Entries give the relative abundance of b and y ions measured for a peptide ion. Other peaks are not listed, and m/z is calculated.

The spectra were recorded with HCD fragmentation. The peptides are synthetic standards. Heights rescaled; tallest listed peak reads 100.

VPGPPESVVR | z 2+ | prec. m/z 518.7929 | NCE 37
• peak 175.119 / 8.0 (y1)
• peak 197.128 / 6.0 (b2)
• peak 254.150 / 2.0 (b3)
• peak 274.187 / 2.0 (y2)
• peak 343.695 / 17.0 (y6(2+))
• peak 351.203 / 1.0 (b4)
• peak 392.222 / 100.0 (y7(2+))
• peak 420.732 / 2.0 (y8(2+))
• peak 460.288 / 12.0 (y4)
• peak 469.259 / 21.0 (y9(2+))
• peak 589.330 / 8.0 (y5)
• peak 686.383 / 73.0 (y6)
• peak 783.436 / 20.0 (y7)
• peak 840.457 / 74.0 (y8)
• peak 937.510 / 13.0 (y9)

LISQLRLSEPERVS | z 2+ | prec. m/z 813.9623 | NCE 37
• peak 106.050 / 1.0 (y1)
• peak 205.118 / 5.0 (y2)
• peak 227.175 / 42.0 (b2)
• peak 314.207 / 7.0 (b3)
• peak 361.219 / 35.0 (y3)
• peak 442.266 / 12.0 (b4)
• peak 490.262 / 3.0 (y4)
• peak 536.791 / 5.0 (y9(2+))
• peak 555.350 / 3.0 (b5)
• peak 587.315 / 100.0 (y5)
• peak 593.333 / 7.0 (y10(2+))
• peak 657.362 / 3.0 (y11(2+))
• peak 700.878 / 7.0 (y12(2+))
• peak 711.451 / 17.0 (b6)
• peak 711.907 / 97.0 (b12(2+))
• peak 716.357 / 11.0 (y6)
• peak 761.441 / 12.0 (b13(2+))
• peak 803.389 / 31.0 (y7)
• peak 824.535 / 3.0 (b7)
• peak 911.567 / 10.0 (b8)
• peak 916.473 / 37.0 (y8)
• peak 1040.610 / 83.0 (b9)
• peak 1266.705 / 21.0 (b11)

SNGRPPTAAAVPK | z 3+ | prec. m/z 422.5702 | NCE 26
• peak 147.113 / 4.0 (y1)
• peak 202.082 / 18.0 (b2)
• peak 243.158 / 5.0 (y5(2+))
• peak 244.166 / 68.0 (y2)
• peak 256.632 / 1.0 (b5(2+))
• peak 278.676 / 3.0 (y6(2+))
• peak 343.234 / 8.0 (y3)
• peak 355.683 / 2.0 (b7(2+))
• peak 377.727 / 2.0 (y8(2+))
• peak 391.201 / 3.0 (b8(2+))
• peak 414.271 / 14.0 (y4)
• peak 415.205 / 3.0 (b4)
• peak 426.253 / 5.0 (y9(2+))
• peak 426.720 / 1.0 (b9(2+))
• peak 462.238 / 2.0 (b10(2+))
• peak 485.308 / 18.0 (y5)
• peak 504.303 / 3.0 (y10(2+))
• peak 512.258 / 1.0 (b5)
• peak 532.814 / 100.0 (y11(2+))
• peak 556.345 / 22.0 (y6)
• peak 589.836 / 30.0 (y12(2+))
• peak 657.393 / 4.0 (y7)
• peak 710.358 / 3.0 (b7)
• peak 754.446 / 2.0 (y8)
• peak 781.395 / 2.0 (b8)
• peak 851.499 / 3.0 (y9)
• peak 923.469 / 2.0 (b10)

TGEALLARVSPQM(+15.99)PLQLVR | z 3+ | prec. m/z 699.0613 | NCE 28
• peak 159.076 / 21.0 (b2)
• peak 175.119 / 9.0 (y1)
• peak 288.119 / 25.0 (b3)
• peak 359.156 / 24.0 (b4)
• peak 363.237 / 6.0 (y6(2+))
• peak 387.271 / 3.0 (y3)
• peak 406.735 / 3.0 (b8(2+))
• peak 472.240 / 15.0 (b5)
• peak 499.785 / 3.0 (b10(2+))
• peak 515.330 / 6.0 (y4)
• peak 549.310 / 28.0 (y9(2+))
• peak 585.324 / 7.0 (b6)
• peak 592.826 / 5.0 (y10(2+))
• peak 612.341 / 6.0 (b12(2+))
• peak 628.414 / 3.0 (y5)
• peak 656.361 / 6.0 (b7)
• peak 685.858 / 8.0 (b13(2+))
• peak 720.411 / 12.0 (y12(2+))
• peak 725.467 / 63.0 (y6)
• peak 755.930 / 53.0 (y13(2+))
• peak 812.462 / 100.0 (b8)
• peak 869.014 / 65.0 (y15(2+))
• peak 904.532 / 48.0 (y16(2+))
• peak 911.531 / 7.0 (b9)
• peak 969.054 / 13.0 (y17(2+))
• peak 997.564 / 8.0 (y18(2+))
• peak 998.563 / 32.0 (b10)
• peak 1097.614 / 9.0 (y9)
• peak 1223.674 / 4.0 (b12)